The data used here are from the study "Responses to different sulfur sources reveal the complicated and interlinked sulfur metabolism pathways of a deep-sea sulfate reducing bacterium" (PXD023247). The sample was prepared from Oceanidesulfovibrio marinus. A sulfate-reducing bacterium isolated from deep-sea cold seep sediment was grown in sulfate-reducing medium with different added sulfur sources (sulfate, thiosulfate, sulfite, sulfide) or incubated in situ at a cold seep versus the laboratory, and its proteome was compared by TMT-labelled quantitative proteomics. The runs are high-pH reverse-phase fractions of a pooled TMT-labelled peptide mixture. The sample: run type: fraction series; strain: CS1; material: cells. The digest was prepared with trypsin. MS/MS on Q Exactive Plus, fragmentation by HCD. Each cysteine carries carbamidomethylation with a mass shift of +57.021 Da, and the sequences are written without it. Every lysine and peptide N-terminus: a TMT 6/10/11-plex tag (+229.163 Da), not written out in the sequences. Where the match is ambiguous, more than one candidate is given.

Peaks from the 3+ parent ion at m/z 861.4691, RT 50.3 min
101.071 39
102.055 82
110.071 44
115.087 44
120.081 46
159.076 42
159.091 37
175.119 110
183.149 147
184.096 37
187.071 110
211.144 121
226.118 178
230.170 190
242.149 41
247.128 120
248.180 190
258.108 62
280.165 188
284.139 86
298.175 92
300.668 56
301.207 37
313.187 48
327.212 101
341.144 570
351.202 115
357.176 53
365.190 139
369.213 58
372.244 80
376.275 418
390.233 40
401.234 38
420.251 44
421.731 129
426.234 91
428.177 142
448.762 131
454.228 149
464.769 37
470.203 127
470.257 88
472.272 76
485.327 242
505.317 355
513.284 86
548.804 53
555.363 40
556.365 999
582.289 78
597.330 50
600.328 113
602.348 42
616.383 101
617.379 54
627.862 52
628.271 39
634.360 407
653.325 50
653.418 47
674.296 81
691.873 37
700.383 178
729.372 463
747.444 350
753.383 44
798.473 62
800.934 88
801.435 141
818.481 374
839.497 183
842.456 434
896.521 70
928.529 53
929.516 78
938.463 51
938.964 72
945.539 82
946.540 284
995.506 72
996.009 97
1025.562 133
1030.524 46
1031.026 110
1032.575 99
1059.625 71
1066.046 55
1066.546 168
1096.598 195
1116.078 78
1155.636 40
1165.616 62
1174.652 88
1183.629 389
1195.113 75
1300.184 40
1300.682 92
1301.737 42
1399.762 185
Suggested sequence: AALAPWGEASPQDIQALEEK
Confidence: 99%
Formula: C110[13C]8H186N26[15N]2O36; Theoretical neutral mass: 2581.3794 Da; Precursor mass error: +2.4 ppm; Intensity explained: 59%; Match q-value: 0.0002; Order not fixed by the main ion series: P11-Q12
Annotated peaks: {"376.275": "y1", "505.317": "y2", "634.360": "y3", "747.444": "y4", "818.481": "y5", "946.540": "y6", "1059.625": "y7", "1174.652": "y8", "1399.762": "y10", "700.383": "y10++", "301.207": "b1", "372.244": "b2", "485.327": "b3", "556.365": "b4", "653.418": "b5", "839.497": "b6", "896.521": "b7", "1025.562": "b8", "1096.598": "b9", "1183.629": "b10", "401.234": "y5-NH3++", "928.529": "y6-H2O", "929.516": "y6-NH3", "464.769": "y6-H2O++", "691.873": "y10-NH3++", "1165.616": "b10-H2O", "1155.636": "a10", "159.076": "int AS", "187.071": "int GE", "226.118": "int PQ", "242.149": "int IQ", "258.108": "int GEA", "284.139": "int PW", "313.187": "int IQA", "341.144": "int PQD", "357.176": "int QDI", "428.177": "int SPQD", "454.228": "int PQDI", "470.203": "int PWGE", "582.289": "int PQDIQ", "628.271": "int PWGEAS", "653.325": "int PQDIQA", "101.071": "imm. Q", "102.055": "imm. E", "159.091": "imm. W", "230.170": "whole tag"}